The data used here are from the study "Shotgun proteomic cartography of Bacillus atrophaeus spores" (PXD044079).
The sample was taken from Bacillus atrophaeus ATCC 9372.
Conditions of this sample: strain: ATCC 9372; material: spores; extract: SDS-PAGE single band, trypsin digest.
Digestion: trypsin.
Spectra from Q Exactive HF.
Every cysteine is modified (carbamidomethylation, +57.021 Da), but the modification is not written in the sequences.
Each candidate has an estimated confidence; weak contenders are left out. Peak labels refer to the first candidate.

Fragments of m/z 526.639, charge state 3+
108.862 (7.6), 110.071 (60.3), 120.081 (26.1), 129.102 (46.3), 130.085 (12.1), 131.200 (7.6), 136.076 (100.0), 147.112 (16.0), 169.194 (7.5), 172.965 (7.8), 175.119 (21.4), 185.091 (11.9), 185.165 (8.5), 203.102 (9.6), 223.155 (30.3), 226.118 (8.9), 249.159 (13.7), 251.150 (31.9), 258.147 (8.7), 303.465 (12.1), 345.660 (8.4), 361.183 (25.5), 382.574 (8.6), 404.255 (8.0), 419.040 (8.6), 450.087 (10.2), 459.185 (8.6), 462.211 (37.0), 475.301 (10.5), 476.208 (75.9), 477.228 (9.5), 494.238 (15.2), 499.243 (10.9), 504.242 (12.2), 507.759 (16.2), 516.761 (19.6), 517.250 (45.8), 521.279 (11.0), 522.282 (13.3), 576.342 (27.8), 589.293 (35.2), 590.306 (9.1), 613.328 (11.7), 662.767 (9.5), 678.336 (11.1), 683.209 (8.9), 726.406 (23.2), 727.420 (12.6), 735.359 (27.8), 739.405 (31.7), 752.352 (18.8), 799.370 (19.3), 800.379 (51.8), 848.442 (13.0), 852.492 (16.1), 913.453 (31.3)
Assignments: y1 +K (147.112), y3 +TR (404.255), y4 +A (475.301), y5 +T (576.342), y6 +Y (739.405), y7 +I (852.492), b6 (613.328), b7 +I (726.406), y1-H2O (129.102), y1-NH3 (130.085), b2-NH3 (226.118), imm Y (136.076)
Shortlist:
1. NKLEAGIIYTATRK	0.99
Molecular formula: C70H120N20O21
Calculated mass: 1576.8937 Da
Backbone bonds with an ion: 7 of 13
From protein: DNA helicase RecQ (BATR1942_08295, A0ABM5LY28)
Position in protein: 228-241